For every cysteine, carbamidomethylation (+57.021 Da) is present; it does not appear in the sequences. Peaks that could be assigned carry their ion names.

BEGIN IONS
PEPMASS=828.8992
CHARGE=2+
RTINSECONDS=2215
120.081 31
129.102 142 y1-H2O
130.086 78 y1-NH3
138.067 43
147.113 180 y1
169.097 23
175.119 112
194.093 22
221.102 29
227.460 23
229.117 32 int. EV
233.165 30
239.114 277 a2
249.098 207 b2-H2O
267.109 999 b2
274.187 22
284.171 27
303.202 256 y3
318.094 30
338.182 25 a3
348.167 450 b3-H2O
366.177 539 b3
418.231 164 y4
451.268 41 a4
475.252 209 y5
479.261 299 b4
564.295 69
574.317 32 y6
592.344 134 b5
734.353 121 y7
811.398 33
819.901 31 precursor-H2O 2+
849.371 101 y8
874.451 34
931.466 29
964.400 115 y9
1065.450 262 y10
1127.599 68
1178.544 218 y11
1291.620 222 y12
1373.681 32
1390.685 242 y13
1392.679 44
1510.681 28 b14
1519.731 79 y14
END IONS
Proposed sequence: HEVILTDDCVGDGVK
Assignment confidence: almost certain
Modified residues: only the fixed ones; Error: +0.8 ppm; Share of listed intensity explained: 89%; Bonds covered: 13 of 14; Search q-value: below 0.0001; Source protein: Phosphoglycerate kinase (pgk, Q1D8J0); Residues the ladder does not order: G13-V14

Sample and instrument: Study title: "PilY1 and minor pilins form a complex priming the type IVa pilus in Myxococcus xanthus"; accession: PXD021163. Sample organism: Myxococcus xanthus DK 1622. Cells lysed in 2% SLS at 95 °C, reduced (TCEP), alkylated (iodoacetamide), acetone precipitated, trypsin digested, C18 desalted; nanoLC C18 120 min gradient on Q Exactive Plus, data-dependent MS/MS, label-free quantification (iBAQ). Recorded for this sample: strain: DK1622 derivative. Protease used: trypsin.